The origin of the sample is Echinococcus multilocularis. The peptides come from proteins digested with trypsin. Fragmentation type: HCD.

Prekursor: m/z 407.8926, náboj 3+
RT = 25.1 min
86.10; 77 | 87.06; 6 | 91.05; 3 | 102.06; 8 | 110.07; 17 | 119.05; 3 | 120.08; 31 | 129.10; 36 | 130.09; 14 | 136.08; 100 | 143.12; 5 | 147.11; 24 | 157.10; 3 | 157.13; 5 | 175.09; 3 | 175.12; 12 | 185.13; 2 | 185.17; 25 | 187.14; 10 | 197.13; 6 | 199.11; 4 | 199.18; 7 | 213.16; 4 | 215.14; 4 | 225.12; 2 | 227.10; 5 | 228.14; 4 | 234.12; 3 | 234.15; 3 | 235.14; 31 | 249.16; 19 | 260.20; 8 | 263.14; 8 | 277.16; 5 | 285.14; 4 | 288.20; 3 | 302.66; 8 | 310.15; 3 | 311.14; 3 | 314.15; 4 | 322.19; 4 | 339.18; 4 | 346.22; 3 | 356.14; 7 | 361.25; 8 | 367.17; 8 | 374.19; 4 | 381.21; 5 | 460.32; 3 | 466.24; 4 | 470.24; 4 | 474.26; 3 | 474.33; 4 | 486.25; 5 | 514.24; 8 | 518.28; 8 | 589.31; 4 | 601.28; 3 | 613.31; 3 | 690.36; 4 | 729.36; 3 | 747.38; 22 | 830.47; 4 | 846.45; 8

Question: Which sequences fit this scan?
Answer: VYLVGTAHFSK
Conf.: 99%

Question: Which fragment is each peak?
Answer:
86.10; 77 imm. L/I | 87.06; 6 ? | 91.05; 3 ? | 102.06; 8 ? | 110.07; 17 imm. H | 119.05; 3 ? | 120.08; 31 imm. F | 129.10; 36 y1-H2O | 130.09; 14 y1-NH3 | 136.08; 100 imm. Y | 143.12; 5 ? | 147.11; 24 y1 | 157.10; 3 int VG | 157.13; 5 ? | 175.09; 3 ? | 175.12; 12 ? | 185.13; 2 ? | 185.17; 25 int LV-CO | 187.14; 10 ? | 197.13; 6 ? | 199.11; 4 ? | 199.18; 7 ? | 213.16; 4 int LV | 215.14; 4 ? | 225.12; 2 ? | 227.10; 5 ? | 228.14; 4 ? | 234.12; 3 ? | 234.15; 3 y2 | 235.14; 31 a2 | 249.16; 19 int YL-CO | 260.20; 8 ? | 263.14; 8 b2 | 277.16; 5 int YL | 285.14; 4 int HF | 288.20; 3 ? | 302.66; 8 ? | 310.15; 3 ? | 311.14; 3 ? | 314.15; 4 ? | 322.19; 4 ? | 339.18; 4 ? | 346.22; 3 ? | 356.14; 7 ? | 361.25; 8 ? | 367.17; 8 int GTAH | 374.19; 4 y7^2 | 381.21; 5 y3 | 460.32; 3 ? | 466.24; 4 ? | 470.24; 4 ? | 474.26; 3 ? | 474.33; 4 ? | 486.25; 5 ? | 514.24; 8 ? | 518.28; 8 y4 | 589.31; 4 y5 | 601.28; 3 ? | 613.31; 3 ? | 690.36; 4 y6 | 729.36; 3 y7-H2O | 747.38; 22 y7 | 830.47; 4 ? | 846.45; 8 y8

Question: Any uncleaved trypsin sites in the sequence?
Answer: Zero missed sites.

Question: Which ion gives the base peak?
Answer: m/z 136.08 is identified as imm. Y, representing the immonium ion of tyrosine.

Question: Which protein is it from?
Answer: TraB domain containing protein (EmuJ_000834700, A0A068YEH0), residues 54 to 64.